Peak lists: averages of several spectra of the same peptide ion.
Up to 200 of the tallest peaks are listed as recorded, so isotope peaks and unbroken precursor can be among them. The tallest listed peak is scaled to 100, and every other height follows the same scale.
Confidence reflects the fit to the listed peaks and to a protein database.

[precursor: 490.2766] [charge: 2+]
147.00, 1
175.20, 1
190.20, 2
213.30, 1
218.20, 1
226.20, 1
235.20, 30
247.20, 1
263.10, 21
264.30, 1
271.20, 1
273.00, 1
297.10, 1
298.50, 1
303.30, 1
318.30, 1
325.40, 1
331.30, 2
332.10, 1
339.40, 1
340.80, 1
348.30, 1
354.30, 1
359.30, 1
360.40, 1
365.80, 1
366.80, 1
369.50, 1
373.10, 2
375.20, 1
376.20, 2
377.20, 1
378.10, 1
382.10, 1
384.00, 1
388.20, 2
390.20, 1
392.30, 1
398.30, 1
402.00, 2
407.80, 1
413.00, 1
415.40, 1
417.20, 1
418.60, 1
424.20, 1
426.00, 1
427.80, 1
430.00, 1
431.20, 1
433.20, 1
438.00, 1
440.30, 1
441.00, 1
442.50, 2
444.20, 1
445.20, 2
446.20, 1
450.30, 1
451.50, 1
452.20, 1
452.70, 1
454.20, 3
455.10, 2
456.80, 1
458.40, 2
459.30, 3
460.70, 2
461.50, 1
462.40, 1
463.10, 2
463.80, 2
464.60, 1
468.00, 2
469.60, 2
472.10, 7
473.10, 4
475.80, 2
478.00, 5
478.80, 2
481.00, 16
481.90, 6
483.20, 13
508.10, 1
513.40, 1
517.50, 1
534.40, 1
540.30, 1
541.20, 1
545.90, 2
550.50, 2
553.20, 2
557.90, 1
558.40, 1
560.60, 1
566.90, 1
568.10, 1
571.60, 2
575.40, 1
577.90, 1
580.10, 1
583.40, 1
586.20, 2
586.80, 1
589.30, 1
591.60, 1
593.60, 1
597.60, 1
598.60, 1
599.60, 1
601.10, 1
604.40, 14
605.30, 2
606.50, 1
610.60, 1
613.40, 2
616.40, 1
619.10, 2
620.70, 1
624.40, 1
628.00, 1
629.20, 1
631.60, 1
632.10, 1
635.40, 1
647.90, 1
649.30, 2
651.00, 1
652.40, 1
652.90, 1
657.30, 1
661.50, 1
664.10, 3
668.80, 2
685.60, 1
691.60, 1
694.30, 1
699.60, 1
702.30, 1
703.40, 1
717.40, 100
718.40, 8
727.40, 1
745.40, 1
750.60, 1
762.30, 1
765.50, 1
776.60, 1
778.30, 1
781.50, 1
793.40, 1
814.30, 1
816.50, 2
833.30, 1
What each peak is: 604.40 y6, 717.40 y7 +I, 263.10 b2 +YV, 376.20 b3 +I, 235.20 a2, 481.00 prec-18(2+), 377.20 b3 M+1, 605.30 y6 M+1, 718.40 y7 M+1
Ranking: {"YVIDTGLAK": "98%"}
Formula: C45H74N10O14

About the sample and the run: Sample source (organism): Schizosaccharomyces pombe. Note that fragmentation was by CID. Expect fragment mass errors of up to 0.5 m/z.